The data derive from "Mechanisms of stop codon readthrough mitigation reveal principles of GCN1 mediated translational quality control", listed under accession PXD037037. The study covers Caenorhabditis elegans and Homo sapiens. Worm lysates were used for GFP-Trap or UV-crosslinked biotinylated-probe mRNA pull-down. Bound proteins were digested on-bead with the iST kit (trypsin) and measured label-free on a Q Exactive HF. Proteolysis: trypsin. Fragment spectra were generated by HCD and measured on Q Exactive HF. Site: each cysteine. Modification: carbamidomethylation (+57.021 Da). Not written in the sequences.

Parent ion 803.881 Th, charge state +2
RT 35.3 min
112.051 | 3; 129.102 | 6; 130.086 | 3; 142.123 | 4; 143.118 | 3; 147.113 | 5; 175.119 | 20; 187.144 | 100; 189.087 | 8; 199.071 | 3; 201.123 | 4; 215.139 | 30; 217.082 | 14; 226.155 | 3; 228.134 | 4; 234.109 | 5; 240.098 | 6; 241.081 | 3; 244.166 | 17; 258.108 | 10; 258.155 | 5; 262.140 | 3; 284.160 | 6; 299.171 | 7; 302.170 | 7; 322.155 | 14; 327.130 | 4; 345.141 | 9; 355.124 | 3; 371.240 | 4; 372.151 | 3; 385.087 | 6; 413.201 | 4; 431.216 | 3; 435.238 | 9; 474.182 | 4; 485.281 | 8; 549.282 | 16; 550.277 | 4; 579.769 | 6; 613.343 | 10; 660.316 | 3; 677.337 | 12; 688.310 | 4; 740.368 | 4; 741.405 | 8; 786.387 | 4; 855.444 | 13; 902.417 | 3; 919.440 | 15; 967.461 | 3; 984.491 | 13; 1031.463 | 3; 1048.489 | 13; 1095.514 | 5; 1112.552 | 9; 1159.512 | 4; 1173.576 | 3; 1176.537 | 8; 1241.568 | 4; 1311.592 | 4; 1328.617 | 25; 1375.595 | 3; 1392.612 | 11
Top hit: TISEQENQQNLM(ox)R
Confidence in the match: near certain, 99%
Next best: none in contention
Modified residues: oxidation on M12 | Molecular formula: C63H107N21O26S | Cleavages seen: 10 of 12 | Protein match: Alpha-catenin-like protein hmp-1 (hmp-1, P90947) | Location: 668-680 | Organism: Caenorhabditis elegans | Observed mass: 1605.747 Da
Peak annotations:
mz,ion
175.12,y1
187.14,a2
189.09,int(SE-CO)
199.07,int(SE-H2O)
201.12,int(IS)
215.14,b2
217.08,int(SE)
228.13,int(NL)
240.10,int(EQ-H2O)
258.11,int(EQ)
258.16,y2-CH4SO
284.16,b3-H2O
302.17,b3
322.16,y2
327.13,int(SEQ-H2O)
345.14,int(SEQ)
371.24,y3-CH4SO
372.15,int(QEN)
413.20,b4-H2O
431.22,b4
435.24,y3
474.18,int(SEQE)
485.28,y4-CH4SO
549.28,y4
579.77,y9-H2O++
613.34,y5-CH4SO
660.32,y5-NH3
677.34,y5
688.31,b6
741.41,y6-CH4SO
855.44,y7-CH4SO
902.42,y7-NH3
919.44,y7
984.49,y8-CH4SO
1031.46,y8-NH3
1048.49,y8
1112.55,y9-CH4SO
1159.51,y9-NH3
1176.54,y9
1328.62,y11-CH4SO
1375.60,y11-NH3
1392.61,y11